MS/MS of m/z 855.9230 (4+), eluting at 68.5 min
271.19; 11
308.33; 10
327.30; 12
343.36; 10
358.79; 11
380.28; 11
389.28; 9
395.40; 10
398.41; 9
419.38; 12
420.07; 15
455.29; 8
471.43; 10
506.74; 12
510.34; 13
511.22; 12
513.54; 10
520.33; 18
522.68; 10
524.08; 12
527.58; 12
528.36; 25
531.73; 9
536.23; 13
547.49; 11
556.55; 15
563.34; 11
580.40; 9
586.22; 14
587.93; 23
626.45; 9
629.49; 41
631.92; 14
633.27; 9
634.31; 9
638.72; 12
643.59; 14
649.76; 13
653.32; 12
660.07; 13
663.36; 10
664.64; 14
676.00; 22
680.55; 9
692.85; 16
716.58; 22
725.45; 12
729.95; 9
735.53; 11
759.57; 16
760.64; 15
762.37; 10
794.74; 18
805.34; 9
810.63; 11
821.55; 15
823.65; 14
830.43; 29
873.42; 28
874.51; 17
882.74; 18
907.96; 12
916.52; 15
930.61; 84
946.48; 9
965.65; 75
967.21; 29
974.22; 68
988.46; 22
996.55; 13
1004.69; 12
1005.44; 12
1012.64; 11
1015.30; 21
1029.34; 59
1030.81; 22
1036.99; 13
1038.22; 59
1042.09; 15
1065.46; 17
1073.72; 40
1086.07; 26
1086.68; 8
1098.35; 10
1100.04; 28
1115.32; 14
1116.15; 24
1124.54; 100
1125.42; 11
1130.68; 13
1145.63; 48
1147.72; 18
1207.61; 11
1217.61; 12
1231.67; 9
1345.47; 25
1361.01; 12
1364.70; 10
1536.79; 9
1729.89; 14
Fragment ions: 716.58 y6 | 794.74 y13^2 | 930.61 y16^2 +NSA | 974.22 y17^2 +S | 1038.22 y18^2 +Q | 1073.72 y19^2 +A | 1124.54 y20^2 +T | 343.36 b3 +LDN | 471.43 b4 +Q | 528.36 b5 +G | 988.46 b9 | 587.93 b10^2 +W | 1029.34 y18-18^2 | 510.34 b5-18
Leading candidate: LDNQGKFNAWTAQSNSASEWLQIDLGSQRR - 90%
Chemical formula: C147H226N46O49 | Calculated monoisotopic mass: 3419.6607 Da | Error: +0.6 ppm | Bond coverage: 11 of 29 | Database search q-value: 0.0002 | Precursor neutral mass: 3419.663 Da | Residues whose order the peaks leave open: L1-N3, K6-A9, N15-A17, S18-D24, L25-R30

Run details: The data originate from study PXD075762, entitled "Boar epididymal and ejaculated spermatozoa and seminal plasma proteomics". The biological source of the sample is Sus scrofa domesticus. The sample: strain: Pietrain; material: epididymal spermatozoa; health: mature fertile; fraction: gel band 15; extract: SDS extraction, SDS-PAGE in-gel tryptic digest. Proteolysis: trypsin. The spectra come from LTQ Orbitrap Velos, and fragmentation was by CID. The fragment scans are low resolution (about ±0.5 m/z).